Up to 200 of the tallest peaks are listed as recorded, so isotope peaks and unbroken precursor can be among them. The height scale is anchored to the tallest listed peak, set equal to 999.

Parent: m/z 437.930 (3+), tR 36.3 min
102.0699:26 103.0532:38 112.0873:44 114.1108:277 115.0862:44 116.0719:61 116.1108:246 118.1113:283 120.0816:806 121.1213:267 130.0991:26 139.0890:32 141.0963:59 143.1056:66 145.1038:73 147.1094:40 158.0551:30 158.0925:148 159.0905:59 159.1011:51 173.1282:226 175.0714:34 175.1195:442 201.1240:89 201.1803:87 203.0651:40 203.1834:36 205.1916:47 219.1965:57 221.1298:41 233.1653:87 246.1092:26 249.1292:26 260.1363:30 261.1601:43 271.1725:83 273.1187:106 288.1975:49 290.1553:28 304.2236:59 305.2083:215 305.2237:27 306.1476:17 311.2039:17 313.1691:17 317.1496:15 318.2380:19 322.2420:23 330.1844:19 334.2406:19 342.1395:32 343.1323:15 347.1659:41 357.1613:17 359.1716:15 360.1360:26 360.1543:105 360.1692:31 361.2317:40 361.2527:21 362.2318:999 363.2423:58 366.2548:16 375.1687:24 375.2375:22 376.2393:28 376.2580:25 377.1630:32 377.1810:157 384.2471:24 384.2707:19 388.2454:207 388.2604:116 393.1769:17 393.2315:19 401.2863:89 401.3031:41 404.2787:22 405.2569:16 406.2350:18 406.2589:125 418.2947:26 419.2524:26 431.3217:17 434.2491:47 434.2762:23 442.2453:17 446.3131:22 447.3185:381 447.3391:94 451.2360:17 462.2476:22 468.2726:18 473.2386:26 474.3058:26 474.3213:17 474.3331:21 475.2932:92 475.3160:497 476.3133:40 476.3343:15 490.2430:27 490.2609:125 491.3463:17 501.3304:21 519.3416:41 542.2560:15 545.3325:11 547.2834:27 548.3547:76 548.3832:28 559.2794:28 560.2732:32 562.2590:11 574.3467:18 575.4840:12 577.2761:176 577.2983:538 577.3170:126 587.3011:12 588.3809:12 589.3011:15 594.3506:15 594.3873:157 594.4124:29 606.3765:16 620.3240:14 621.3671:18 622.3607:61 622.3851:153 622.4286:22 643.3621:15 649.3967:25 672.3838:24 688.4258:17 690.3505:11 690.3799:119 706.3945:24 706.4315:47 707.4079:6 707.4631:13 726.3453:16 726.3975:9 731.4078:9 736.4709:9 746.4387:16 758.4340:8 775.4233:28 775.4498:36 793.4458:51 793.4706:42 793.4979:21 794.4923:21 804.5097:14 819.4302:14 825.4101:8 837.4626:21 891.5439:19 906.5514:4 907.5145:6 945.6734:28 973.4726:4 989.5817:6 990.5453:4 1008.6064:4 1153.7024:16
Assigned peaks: 175.1195 is y1, 288.1975 is y2, 401.2863 is y3, 548.3547 is y4, 649.3967 is y5, 706.4315 is y6, 793.4458 is y7, 906.5514 is y8, 406.2589 is b1, 519.3416 is b2, 606.3765 is b3, 158.0925 is y1-NH3, 271.1725 is y2-NH3, 775.4498 is y7-H2O, 501.3304 is b2-H2O, 746.4387 is b5-H2O, 491.3463 is a2, 112.0873 is imm(R-NH3), 114.1108 is tag reporter, 116.1108 is tag reporter, 118.1113 is tag reporter, 121.1213 is tag reporter
Possible peptides:
1. (+304.21)-TISGTFLLR (0.90)
Monoisotopic mass: 1310.7865 Da | Bond coverage: 8 of 8 | Protein: Signal transducer and activator of transcription (STAT2, A0ABI7ZXY7) | Location: 593-601

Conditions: Species sampled: Felis catus. Recorded for this sample: time: 7 days post-infection. Enzymatic digestion was performed using trypsin. The mass spectrometer was TripleTOF 5600.